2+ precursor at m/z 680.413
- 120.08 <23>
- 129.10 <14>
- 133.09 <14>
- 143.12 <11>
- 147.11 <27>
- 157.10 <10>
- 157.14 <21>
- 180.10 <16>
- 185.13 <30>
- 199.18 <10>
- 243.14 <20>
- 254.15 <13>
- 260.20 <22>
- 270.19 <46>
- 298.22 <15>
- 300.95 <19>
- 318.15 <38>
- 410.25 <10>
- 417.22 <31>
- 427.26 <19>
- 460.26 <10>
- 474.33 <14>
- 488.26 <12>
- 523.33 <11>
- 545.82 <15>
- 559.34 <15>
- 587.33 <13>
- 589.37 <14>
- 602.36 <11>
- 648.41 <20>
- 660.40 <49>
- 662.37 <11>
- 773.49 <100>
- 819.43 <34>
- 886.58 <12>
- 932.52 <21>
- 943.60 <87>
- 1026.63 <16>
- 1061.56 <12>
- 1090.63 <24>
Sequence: VGLM(+15.99)GIIADTILK (0.99)
Modified residues: oxidation on M4 | Explained intensity: 73% | Cleavages seen: 10 of 12 | Neutral mass: 1358.811 Da | Order not fixed by the main ion series: V1-G2, T10-I11
Fragment ions: {"129.10": "a2", "147.11": "y1", "157.10": "b2", "157.14": "internal IA-CO", "185.13": "internal IA", "260.20": "y2", "270.19": "b3", "298.22": "internal IIA", "318.15": "internal GLM(+15.99)", "410.25": "b5-CH4SO", "417.22": "b4", "474.33": "y4", "523.33": "b6-CH4SO", "545.82": "y10 2+", "559.34": "a6", "587.33": "b6", "589.37": "y5", "602.36": "y11 2+", "648.41": "prec-CH4SO 2+", "660.40": "y6", "773.49": "y7", "886.58": "y8", "943.60": "y9", "1026.63": "y10-CH4SO", "1090.63": "y10"}

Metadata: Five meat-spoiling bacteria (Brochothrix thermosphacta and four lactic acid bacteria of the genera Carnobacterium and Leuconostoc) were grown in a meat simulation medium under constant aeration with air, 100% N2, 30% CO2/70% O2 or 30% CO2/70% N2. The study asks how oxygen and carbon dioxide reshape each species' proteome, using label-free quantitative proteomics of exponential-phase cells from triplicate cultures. Sample details: material: bacterial cells; medium: meat simulation medium; time: exponential growth phase. The protease used was trypsin. MS2 spectra: HCD, acquired on Q Exactive HF-X.